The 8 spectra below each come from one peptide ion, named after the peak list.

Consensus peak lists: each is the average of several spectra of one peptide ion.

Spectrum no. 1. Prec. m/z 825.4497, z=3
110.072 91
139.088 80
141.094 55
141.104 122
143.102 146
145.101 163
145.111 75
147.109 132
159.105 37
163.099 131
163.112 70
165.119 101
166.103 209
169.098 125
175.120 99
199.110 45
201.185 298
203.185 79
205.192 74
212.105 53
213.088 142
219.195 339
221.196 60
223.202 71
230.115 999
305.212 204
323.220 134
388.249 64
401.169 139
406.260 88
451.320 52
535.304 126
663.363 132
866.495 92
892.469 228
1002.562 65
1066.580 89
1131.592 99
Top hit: (itraq8)-TEQTQPAAPAK(itraq8)PTSDIPN (0.90)
Modified residues: an iTRAQ 8-plex tag on the N-terminus and an iTRAQ 8-plex tag on K11; Chemical formula: C93[13C]14H176N28[15N]2O36; Calculated mass: 2473.3274 Da; Share of listed intensity explained: 45%; Species: Escherichia coli; Order not fixed by the main ion series: T4-Q5, P6-A8, P9-K11, P12-D15, P17-N18
Peak annotations: 212.105 [y2-18], 213.088 [y2-17], 230.115 [y2], 305.212 [whole tag], 401.169 [PTSD internal], 406.260 [b1], 535.304 [b2], 663.363 [b3], 866.495 [b11^2+], 892.469 [b5], 1066.580 [b15^2+], 1131.592 [b8]

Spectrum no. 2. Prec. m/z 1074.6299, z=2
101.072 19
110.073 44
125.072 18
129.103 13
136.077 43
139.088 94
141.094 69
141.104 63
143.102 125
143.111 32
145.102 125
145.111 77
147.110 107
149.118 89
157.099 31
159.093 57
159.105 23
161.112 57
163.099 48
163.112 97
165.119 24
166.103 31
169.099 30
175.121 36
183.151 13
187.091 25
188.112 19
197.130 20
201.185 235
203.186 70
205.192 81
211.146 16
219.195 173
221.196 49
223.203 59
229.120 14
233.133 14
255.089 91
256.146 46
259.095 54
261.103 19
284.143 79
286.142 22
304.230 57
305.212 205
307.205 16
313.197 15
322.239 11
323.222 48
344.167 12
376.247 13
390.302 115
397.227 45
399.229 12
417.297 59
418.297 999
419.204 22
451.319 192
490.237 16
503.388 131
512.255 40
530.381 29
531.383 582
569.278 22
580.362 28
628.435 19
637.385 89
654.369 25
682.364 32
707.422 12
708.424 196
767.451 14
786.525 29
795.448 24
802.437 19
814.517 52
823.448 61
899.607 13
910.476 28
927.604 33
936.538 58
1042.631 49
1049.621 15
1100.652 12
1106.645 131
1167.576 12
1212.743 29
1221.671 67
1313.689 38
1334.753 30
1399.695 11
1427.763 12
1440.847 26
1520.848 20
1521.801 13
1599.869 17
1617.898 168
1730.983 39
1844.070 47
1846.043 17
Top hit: (itraq8)-LLPWIDGLLDAGEK(itraq8) (0.99)
Modified residues: an iTRAQ 8-plex tag on the N-terminus and an iTRAQ 8-plex tag on K14; Chemical formula: C86[13C]14H162N22[15N]2O27; Calculated mass: 2147.2452 Da; Share of listed intensity explained: 58%; Species: Escherichia coli; Order not fixed by the main ion series: none
Peak annotations: 159.093 [W immonium], 183.151 [LP-28 internal], 211.146 [LP internal], 229.120 [ID internal], 256.146 [PW-28 internal], 284.143 [PW internal], 286.142 [IDG internal], 305.212 [whole tag], 390.302 [a1], 397.227 [LPW internal], 399.229 [IDGL internal], 418.297 [b1], 451.319 [y1], 503.388 [a2], 512.255 [PWID internal], 531.383 [b2], 569.278 [PWIDG internal], 580.362 [y2], 628.435 [b3], 637.385 [y3], 682.364 [PWIDGL internal], 708.424 [y4], 786.525 [a4], 814.517 [b4], 823.448 [y5], 899.607 [a5], 927.604 [b5], 936.538 [y6], 1042.631 [b6], 1049.621 [y7], 1106.645 [y8], 1212.743 [b8], 1221.671 [y9], 1334.753 [y10], 1440.847 [b10], 1520.848 [y11], 1599.869 [y12-18], 1617.898 [y12], 1730.983 [y13]

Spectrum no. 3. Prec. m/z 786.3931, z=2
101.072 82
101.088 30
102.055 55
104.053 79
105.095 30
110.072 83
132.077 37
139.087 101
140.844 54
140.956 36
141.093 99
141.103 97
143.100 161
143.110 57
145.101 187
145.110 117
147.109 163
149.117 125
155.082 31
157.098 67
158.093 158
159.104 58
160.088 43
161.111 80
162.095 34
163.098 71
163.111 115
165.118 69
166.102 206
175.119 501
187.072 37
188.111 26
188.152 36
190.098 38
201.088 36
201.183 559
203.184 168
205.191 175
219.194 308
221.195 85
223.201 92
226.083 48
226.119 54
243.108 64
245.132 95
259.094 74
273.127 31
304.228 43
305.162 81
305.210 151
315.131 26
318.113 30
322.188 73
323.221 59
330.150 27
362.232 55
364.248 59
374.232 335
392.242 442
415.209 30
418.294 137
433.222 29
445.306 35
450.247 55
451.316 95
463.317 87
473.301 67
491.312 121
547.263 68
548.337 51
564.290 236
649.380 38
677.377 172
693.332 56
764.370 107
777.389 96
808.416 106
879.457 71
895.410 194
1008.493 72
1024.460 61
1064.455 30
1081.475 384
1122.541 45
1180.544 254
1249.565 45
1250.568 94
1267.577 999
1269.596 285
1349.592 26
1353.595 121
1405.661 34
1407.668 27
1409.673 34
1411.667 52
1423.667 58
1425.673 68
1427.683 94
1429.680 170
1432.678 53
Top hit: (itraq8)-SVGEMAENQFR (0.99)
Modified residues: an iTRAQ 8-plex tag on the N-terminus; Chemical formula: C59[13C]7H106N19[15N]O22S; Calculated mass: 1570.7716 Da; Share of listed intensity explained: 37%; Species: Escherichia coli; Order not fixed by the main ion series: none
Peak annotations: 101.072 [Q immonium], 102.055 [E immonium], 104.053 [M immonium], 158.093 [y1-17], 175.119 [y1], 305.162 [y2-17], 305.210 [whole tag], 315.131 [AEN internal], 318.113 [GEM internal], 322.188 [y2], 364.248 [a1], 392.242 [b1], 433.222 [y3-17], 450.247 [y3], 463.317 [a2], 473.301 [b2-18], 491.312 [b2], 547.263 [y4-17], 548.337 [b3], 564.290 [y4], 649.380 [a4], 677.377 [b4], 693.332 [y5], 764.370 [y6], 777.389 [prec-18^2+], 808.416 [b5], 879.457 [b6], 895.410 [y7], 1008.493 [b7], 1024.460 [y8], 1064.455 [y9-17], 1081.475 [y9], 1122.541 [b8], 1180.544 [y10]

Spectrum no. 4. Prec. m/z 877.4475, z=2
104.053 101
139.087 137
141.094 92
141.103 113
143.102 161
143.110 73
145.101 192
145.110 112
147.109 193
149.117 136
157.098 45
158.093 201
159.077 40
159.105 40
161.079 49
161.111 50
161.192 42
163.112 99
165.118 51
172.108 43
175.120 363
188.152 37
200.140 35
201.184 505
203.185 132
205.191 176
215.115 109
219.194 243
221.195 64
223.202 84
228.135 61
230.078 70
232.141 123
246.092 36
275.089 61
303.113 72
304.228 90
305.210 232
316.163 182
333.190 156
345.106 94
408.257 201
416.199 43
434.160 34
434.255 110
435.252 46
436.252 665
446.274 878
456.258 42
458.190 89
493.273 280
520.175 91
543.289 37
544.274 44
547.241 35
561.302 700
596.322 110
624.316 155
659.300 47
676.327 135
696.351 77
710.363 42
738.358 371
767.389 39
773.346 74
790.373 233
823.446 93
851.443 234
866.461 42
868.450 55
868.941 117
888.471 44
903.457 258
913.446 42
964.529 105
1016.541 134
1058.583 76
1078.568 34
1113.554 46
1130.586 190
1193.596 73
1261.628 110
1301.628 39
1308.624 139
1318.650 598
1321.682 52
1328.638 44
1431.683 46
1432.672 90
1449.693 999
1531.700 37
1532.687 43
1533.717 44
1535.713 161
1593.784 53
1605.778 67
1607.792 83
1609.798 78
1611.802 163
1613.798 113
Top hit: (itraq8)-MGMNIINDDITGR (0.99)
Modified residues: an iTRAQ 8-plex tag on the N-terminus; Chemical formula: C65[13C]7H124N21[15N]O24S2; Calculated mass: 1752.8805 Da; Share of listed intensity explained: 59%; Species: Escherichia coli; Order not fixed by the main ion series: none
Peak annotations: 104.053 [M immonium], 158.093 [y1-17], 159.077 [TG internal], 175.120 [y1], 200.140 [NI-28 internal], 215.115 [y2-17], 228.135 [NI internal], 230.078 [ND internal], 232.141 [y2], 246.092 [MN internal], 303.113 [GMN internal], 305.210 [whole tag], 316.163 [y3-17], 333.190 [y3], 345.106 [NDD internal], 408.257 [a1], 416.199 [GMNI internal], 436.252 [b1], 446.274 [y4], 458.190 [INDD internal], 493.273 [b2], 543.289 [y5-18], 544.274 [y5-17], 561.302 [y5], 596.322 [a3], 624.316 [b3], 659.300 [y6-17], 676.327 [y6], 710.363 [a4], 738.358 [b4], 773.346 [y7-17], 790.373 [y7], 823.446 [a5], 851.443 [b5], 868.450 [prec-18^2+], 868.941 [prec-17^2+], 903.457 [y8], 964.529 [b6], 1016.541 [y9], 1078.568 [b7], 1113.554 [y10-17], 1130.586 [y10], 1193.596 [b8], 1261.628 [y11], 1301.628 [y12-17], 1308.624 [b9], 1318.650 [y12]

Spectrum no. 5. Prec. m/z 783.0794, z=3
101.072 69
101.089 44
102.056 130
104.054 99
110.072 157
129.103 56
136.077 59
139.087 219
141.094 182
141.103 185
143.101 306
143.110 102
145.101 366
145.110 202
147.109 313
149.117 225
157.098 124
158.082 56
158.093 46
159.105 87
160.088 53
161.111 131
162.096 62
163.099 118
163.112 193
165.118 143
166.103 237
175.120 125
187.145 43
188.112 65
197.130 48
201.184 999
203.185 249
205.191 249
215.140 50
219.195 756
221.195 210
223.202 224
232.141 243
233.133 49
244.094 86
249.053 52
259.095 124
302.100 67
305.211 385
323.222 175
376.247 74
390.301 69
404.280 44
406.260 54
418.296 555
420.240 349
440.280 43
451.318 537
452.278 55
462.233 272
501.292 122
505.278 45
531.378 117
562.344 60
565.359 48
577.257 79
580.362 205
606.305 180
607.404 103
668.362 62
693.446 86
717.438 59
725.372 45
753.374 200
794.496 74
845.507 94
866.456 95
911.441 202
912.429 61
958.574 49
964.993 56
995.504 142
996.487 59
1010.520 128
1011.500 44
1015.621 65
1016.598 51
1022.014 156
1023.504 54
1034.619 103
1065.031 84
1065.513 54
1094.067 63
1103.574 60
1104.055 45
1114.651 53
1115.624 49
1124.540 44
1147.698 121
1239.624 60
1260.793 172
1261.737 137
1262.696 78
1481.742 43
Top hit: (itraq8)-N(deam)GEFIEITEK(itraq8)DTEGR (0.90)
Modified residues: an iTRAQ 8-plex tag on the N-terminus, deamidation on N1 and an iTRAQ 8-plex tag on K10; Chemical formula: C87[13C]14H163N25[15N]2O36; Calculated mass: 2346.2164 Da; Share of listed intensity explained: 18%; Species: Escherichia coli; Order not fixed by the main ion series: G2-E3, T8-E9, T12-E13
Peak annotations: 102.056 [E immonium], 158.093 [y1-17], 175.120 [y1], 232.141 [y2], 305.211 [whole tag], 420.240 [b1], 462.233 [y4], 505.278 [y6^2+], 577.257 [y5], 606.305 [b3], 668.362 [y9-17^2+], 725.372 [a4], 753.374 [b4], 866.456 [b5], 995.504 [b6], 1239.624 [y8], 1481.742 [y10]

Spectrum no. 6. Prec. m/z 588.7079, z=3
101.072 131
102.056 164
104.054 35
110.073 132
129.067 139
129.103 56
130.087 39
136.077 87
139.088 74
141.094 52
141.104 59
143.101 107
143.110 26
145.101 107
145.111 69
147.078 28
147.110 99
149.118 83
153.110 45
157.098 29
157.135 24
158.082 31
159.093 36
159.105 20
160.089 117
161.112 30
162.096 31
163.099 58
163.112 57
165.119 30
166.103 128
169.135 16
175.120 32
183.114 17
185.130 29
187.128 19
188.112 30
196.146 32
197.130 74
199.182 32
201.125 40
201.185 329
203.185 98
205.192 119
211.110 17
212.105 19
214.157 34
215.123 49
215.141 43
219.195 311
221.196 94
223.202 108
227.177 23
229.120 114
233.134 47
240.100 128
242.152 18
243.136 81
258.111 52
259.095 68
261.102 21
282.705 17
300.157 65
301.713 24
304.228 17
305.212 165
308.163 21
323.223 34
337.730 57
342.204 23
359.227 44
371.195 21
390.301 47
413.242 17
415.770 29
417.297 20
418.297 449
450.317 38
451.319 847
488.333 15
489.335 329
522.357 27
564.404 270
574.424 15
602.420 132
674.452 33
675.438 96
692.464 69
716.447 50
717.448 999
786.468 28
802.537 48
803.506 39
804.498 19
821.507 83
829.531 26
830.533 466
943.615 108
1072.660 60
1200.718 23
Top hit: (itraq8)-LALDLLEQIK(itraq8) (0.99)
Modified residues: an iTRAQ 8-plex tag on the N-terminus and an iTRAQ 8-plex tag on K10; Chemical formula: C67[13C]14H142N18[15N]2O22; Calculated mass: 1763.1018 Da; Share of listed intensity explained: 59%; Species: Escherichia coli; Order not fixed by the main ion series: none
Peak annotations: 101.072 [Q immonium], 102.056 [E immonium], 157.135 [AL-28 internal], 185.130 [AL internal], 199.182 [LL-28 internal], 201.125 [LD-28 internal], 214.157 [QI-28 internal], 215.141 [LE-28 internal], 227.177 [LL internal], 229.120 [LD internal], 240.100 [EQ-18 internal], 242.152 [QI internal], 243.136 [LE internal], 258.111 [EQ internal], 282.705 [y2^2+], 300.157 [ALD internal], 305.212 [whole tag], 342.204 [LDL internal], 371.195 [LEQ internal], 390.301 [a1], 413.242 [ALDL internal], 418.297 [b1], 451.319 [y1], 489.335 [b2], 564.404 [y2], 574.424 [a3], 602.420 [b3], 674.452 [y3-18], 675.438 [y3-17], 692.464 [y3], 717.448 [b4], 802.537 [a5], 803.506 [y4-18], 804.498 [y4-18 isotope], 821.507 [y4], 830.533 [b5], 943.615 [b6], 1072.660 [b7], 1200.718 [b8]

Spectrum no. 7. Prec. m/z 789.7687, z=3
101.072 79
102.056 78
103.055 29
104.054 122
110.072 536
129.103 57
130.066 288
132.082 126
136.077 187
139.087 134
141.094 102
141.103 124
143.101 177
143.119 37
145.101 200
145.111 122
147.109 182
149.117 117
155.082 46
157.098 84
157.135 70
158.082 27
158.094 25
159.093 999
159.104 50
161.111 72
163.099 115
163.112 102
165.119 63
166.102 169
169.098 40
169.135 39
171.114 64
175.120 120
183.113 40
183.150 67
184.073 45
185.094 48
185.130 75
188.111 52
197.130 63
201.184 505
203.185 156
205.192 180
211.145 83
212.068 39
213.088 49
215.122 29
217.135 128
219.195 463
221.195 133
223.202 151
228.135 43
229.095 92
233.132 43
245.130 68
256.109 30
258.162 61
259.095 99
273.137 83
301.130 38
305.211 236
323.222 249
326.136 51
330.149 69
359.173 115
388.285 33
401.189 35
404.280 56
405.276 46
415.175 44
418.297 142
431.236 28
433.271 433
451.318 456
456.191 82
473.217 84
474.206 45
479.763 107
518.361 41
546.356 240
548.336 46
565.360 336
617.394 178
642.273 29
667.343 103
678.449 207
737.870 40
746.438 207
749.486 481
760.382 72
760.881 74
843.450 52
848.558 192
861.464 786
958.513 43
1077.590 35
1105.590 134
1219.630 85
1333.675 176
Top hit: (itraq8)-QLAEDPFNNWVALNK(itraq8) (0.99)
Modified residues: an iTRAQ 8-plex tag on the N-terminus and an iTRAQ 8-plex tag on K15; Chemical formula: C94[13C]14H167N27[15N]2O30; Calculated mass: 2366.2844 Da; Share of listed intensity explained: 43%; Species: Escherichia coli; Order not fixed by the main ion series: none
Peak annotations: 101.072 [Q immonium], 102.056 [E immonium], 159.093 [W immonium], 305.211 [whole tag], 359.173 [PFN internal], 405.276 [a1], 415.175 [NNW internal], 433.271 [b1], 451.318 [y1], 473.217 [PFNN internal], 474.206 [DPFN internal], 518.361 [a2], 546.356 [b2], 548.336 [y2-17], 565.360 [y2], 617.394 [b3], 678.449 [y3], 746.438 [b4], 749.486 [y4], 843.450 [b5-18], 848.558 [y5], 861.464 [b5], 958.513 [b6], 1077.590 [a7], 1105.590 [b7], 1219.630 [b8], 1333.675 [b9]

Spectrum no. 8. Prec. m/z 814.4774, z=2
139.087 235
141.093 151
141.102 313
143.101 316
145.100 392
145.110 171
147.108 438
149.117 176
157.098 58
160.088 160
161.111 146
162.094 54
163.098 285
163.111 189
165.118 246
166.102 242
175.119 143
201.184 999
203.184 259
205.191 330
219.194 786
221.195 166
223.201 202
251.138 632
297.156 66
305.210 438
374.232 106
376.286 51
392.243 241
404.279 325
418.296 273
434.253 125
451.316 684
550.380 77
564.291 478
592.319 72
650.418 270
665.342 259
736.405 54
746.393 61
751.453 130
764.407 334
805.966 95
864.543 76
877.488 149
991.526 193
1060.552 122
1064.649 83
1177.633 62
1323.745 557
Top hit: (itraq8)-SGDTVLNSVK(itraq8) (0.99)
Modified residues: an iTRAQ 8-plex tag on the N-terminus and an iTRAQ 8-plex tag on K10; Chemical formula: C56[13C]14H122N18[15N]2O23; Calculated mass: 1626.9402 Da; Share of listed intensity explained: 28%; Species: Escherichia coli; Order not fixed by the main ion series: G2-D3
Peak annotations: 305.210 [whole tag], 392.243 [b1], 451.316 [y1], 550.380 [y2], 564.291 [b3], 665.342 [b4], 736.405 [a5], 746.393 [b5-18], 751.453 [y4], 764.407 [b5], 805.966 [prec-17^2+], 864.543 [y5], 877.488 [b6], 991.526 [b7], 1060.552 [b8-18], 1064.649 [y7], 1177.633 [b9]

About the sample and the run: Origin (species): Escherichia coli. The method of fragmentation was HCD.